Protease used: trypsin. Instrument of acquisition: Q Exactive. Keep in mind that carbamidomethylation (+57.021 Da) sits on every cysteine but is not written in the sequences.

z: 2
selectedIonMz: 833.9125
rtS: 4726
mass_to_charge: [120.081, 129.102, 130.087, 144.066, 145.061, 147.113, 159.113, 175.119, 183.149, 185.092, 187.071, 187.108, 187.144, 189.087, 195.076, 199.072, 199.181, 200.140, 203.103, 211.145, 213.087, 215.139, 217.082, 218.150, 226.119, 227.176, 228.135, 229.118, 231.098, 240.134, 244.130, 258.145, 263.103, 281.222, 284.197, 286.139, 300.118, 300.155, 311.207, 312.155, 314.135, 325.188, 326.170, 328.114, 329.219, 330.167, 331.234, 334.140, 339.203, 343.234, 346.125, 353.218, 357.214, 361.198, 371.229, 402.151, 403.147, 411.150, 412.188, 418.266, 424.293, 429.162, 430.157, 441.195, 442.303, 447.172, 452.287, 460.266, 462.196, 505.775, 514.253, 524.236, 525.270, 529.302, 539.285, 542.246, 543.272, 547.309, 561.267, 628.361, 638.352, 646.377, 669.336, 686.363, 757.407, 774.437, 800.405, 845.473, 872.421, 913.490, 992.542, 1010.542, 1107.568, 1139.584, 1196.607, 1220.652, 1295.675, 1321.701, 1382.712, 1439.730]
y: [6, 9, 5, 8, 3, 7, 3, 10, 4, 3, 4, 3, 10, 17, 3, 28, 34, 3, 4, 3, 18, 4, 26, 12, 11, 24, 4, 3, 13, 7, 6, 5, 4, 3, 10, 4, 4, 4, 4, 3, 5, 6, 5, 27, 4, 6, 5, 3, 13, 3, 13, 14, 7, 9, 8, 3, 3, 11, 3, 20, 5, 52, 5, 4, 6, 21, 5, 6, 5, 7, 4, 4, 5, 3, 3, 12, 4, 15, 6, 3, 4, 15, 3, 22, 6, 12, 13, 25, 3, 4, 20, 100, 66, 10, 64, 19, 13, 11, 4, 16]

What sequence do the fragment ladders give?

Given a precursor m/z of 833.9125 and a charge of 2+, the neutral mass equals 1665.810 Da.

Stepping through the y ions from the C-terminus, beginning from water plus a proton (19.018):
y1 147.113: +128.095 = K
y2 218.150: +71.037 = A
y3 331.234: +113.084 = L/I
y4 418.266: +87.032 = S
y5 547.309: +129.043 = E
y6 646.377: +99.068 = V
y7 774.437: +128.060 = Q
y8 845.473: +71.036 = A
y9 992.542: +147.069 = F
y10 1107.568: +115.026 = D
y11 1220.652: +113.084 = L/I
y12 1321.701: +101.049 = T
Beyond the last y ion, up to the whole peptide (MH+): 345.12 = an unassigned stretch

b ions: N-terminus first, starting mass one proton (1.007):
b2 217.082: +216.075 = a gap, perhaps D + T, or E + S
b3 346.125: +129.043 = E
b4 447.172: +101.047 = T

Partial sequence: [216.075 Da]ETLDFAQVESLAK. Read L as L or I.

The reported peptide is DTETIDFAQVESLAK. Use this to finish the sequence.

- DT: calculated 216.075, observed 216.075
Calculated mass 1665.810 Da; observed 1665.810 Da.

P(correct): 99%
Marked peaks:
* 147.11 = y1
* 218.15 = y2
* 331.23 = y3
* 418.27 = y4
* 547.31 = y5
* 646.38 = y6
* 774.44 = y7
* 845.47 = y8
* 992.54 = y9
* 1107.57 = y10
* 1220.65 = y11
* 1321.70 = y12
* 217.08 = b2
* 346.13 = b3
* 447.17 = b4
* 129.10 = y1-H2O
* 130.09 = y1-NH3
* 200.14 = y2-H2O
* 529.30 = y5-H2O
* 628.36 = y6-H2O
* 757.41 = y7-NH3
* 199.07 = b2-H2O
* 328.11 = b3-H2O
* 429.16 = b4-H2O
* 542.25 = b5-H2O
* 189.09 = a2
* 187.14 = internal-TI-CO
* 203.10 = internal-TE-CO
* 213.09 = internal-TE-H2O
* 215.14 = internal-TI
* 228.14 = internal-QV
* 229.12 = internal-ID
* 231.10 = internal-TE
* 263.10 = internal-DF
* 312.16 = internal-TID-H2O
* 330.17 = internal-TID
* 334.14 = internal-DFA
* 462.20 = internal-DFAQ
* 120.08 = immonium F
Further peaks fit a co-eluting peptide: LLGSVGEPINPEVWR/2 at m/z 833.45, with y1 175.12, b2 227.18, b3 284.20, y2 361.20, b4 371.23, y3 460.27, y5 686.36, y6 800.41, y7 913.49, y8 1010.54, y9 1139.58, y10 1196.61, y11 1295.68, y12 1382.71, y13 1439.73